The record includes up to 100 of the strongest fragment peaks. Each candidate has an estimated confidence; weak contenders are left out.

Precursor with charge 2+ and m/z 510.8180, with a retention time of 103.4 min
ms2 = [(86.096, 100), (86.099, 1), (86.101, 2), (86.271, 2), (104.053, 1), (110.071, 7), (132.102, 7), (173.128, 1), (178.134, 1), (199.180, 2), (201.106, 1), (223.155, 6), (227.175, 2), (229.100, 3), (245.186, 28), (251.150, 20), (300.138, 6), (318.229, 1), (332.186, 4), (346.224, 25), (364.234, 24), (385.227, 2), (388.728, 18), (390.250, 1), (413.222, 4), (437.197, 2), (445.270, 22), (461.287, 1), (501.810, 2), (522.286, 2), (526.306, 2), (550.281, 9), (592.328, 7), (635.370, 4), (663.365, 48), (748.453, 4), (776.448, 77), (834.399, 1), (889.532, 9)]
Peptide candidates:
1. HLIPMAILL (0.99)
Mods: none
Molecular formula: C49H85N11O10S
Error: +1.3 ppm
Matched intensity: 94%
Cleavages seen: 7 of 8
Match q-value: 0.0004
Neutral mass: 1019.621 Da
Order taken from the database: H1-L2
Fragment ions: 132.102 is y1, 245.186 is y2, 251.150 is b2, 364.234 is b3, 461.287 is b4, 592.328 is b5, 663.365 is b6, 332.186 is b6²⁺, 776.448 is b7, 388.728 is b7²⁺, 889.532 is b8, 445.270 is b8²⁺, 227.175 is y2-H2O, 346.224 is b3-H2O, 223.155 is a2, 635.370 is a6, 748.453 is a7, 501.810 is precursor-H2O²⁺, 201.106 is int(PM-CO), 229.100 is int(PM), 300.138 is int(PMA), 413.222 is int(IPMA), 526.306 is int(PMAIL), 86.096 is immonium L/I, 104.053 is immonium M, 110.071 is immonium H

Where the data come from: Sample organism: Homo sapiens. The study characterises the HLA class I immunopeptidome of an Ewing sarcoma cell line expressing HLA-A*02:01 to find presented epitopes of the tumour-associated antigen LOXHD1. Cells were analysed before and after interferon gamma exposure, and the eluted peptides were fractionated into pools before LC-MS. Sample conditions: run type: fraction series; strain: SK-N-MC expressing HLA-A*02:01; material: cells; health: Ewing sarcoma; treatment: interferon gamma; dose: 100 IU/mL; time: 24 h; extract: HLA class I peptides (bb7.2 immunoprecipitation); fraction: 8. No protease step here; the peptides were measured undigested. Instrument: Orbitrap Fusion (fragmentation by HCD).